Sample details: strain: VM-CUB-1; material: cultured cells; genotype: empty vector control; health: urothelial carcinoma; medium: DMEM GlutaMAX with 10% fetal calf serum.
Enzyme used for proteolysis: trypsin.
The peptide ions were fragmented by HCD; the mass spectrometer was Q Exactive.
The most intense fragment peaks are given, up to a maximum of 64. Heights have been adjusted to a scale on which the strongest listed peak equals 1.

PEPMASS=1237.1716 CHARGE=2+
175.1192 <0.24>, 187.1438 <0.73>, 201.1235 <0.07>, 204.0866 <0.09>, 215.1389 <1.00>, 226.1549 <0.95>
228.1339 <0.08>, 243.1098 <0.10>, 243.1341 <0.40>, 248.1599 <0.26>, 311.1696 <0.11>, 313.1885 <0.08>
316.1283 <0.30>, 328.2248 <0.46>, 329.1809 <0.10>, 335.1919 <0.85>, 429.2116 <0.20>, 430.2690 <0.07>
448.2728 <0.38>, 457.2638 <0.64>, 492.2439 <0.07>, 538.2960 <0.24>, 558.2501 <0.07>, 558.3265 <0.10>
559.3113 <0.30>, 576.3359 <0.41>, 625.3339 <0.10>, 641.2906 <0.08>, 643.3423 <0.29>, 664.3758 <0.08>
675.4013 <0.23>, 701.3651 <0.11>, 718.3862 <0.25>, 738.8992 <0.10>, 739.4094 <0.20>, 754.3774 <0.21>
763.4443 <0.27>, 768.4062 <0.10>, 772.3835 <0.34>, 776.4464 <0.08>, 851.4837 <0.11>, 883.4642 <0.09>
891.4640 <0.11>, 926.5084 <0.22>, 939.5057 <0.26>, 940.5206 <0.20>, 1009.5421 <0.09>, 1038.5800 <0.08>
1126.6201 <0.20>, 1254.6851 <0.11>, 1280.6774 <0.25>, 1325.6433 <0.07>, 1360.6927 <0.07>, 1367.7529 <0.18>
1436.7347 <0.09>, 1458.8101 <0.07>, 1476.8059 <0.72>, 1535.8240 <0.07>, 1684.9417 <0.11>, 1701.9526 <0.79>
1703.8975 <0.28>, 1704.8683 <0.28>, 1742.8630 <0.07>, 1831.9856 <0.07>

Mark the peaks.
| m/z | ion |
|---|---|
| 215.14 | b_2 |
| 226.15 | internal PK |
| 335.19 | y_3 |
| 1701.95 | y_15 |
| 187.14 | a_2 |
| 1476.81 | y_13 |
| 457.26 | b_4 |
| 328.22 | b_3 |
| 576.34 | y_5 |
| 243.13 | internal LE |
| 448.27 | y_4 |
| 772.38 | b_6 |
| 316.13 | internal EW |
| 559.31 | y_5-NH3 |
| 643.34 | b_5 |
| 939.51 | y_8 |
| 248.16 | y_2 |
| 718.39 | b_12^2+ |
| 1280.68 | y_11 |
| 538.30 | internal PVNQV |
| 675.40 | y_6 |
| 754.38 | b_6-H2O |
| 429.21 | internal LEW |
| 891.46 | b_15-NH3^2+ |
| 1684.94 | y_15-NH3 |
| 311.17 | internal PVN |
| 851.48 | y_15^2+ |
| 625.33 | b_5-H2O |
| 243.11 | internal NQ |
| 329.18 | internal TVQ |
| 738.90 | y_13^2+ |
| 558.33 | y_5-H2O |
| 664.38 | internal PKPVNQ |
| 776.45 | y_7 |
| 1038.58 | y_9 |
| 228.13 | internal QV |
| 201.12 | internal TV |
| 558.25 | internal LEWE |
| 492.24 | internal QVYT |
| 1458.81 | y_13-H2O |
| 430.27 | y_4-H2O |

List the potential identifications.
1) TILEWEPKPVNQVYTVQISTK	99%